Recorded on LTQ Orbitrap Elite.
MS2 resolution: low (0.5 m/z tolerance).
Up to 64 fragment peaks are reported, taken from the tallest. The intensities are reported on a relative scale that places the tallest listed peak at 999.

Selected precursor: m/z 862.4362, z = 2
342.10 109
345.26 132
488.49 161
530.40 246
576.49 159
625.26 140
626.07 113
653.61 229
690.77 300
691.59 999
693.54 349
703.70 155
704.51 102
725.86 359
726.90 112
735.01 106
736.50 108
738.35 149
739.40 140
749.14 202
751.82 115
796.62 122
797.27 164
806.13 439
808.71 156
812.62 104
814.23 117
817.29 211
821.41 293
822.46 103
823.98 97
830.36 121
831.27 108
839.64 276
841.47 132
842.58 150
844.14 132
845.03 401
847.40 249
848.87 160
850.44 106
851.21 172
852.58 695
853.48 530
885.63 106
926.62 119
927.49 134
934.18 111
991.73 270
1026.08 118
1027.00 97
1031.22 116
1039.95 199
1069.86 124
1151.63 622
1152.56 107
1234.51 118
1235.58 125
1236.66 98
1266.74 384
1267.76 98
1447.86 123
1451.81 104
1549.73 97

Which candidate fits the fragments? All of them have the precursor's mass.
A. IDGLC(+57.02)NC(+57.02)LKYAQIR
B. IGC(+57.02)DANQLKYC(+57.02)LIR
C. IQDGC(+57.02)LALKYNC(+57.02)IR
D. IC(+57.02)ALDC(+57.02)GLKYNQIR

D; IC(+57.02)ALDC(+57.02)GLKYNQIR. b and y ions matched to peaks: 2 for A, 3 for B, 3 for C and 14 for D.

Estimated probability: 0.99
Peak annotations: y9 at 1151.63, y13(2+) at 806.13, y10 at 1266.74, y12(2+) at 725.86, y5 at 693.54, y11(2+) at 690.77, y6 at 821.41, y8 at 991.73, y4 at 530.40, y9(2+) at 576.49, b3 at 345.26, y9 13C at 1152.56, b8-H2O at 885.63, y6 13C at 822.46, y10 13C at 1267.76, b13 at 1549.73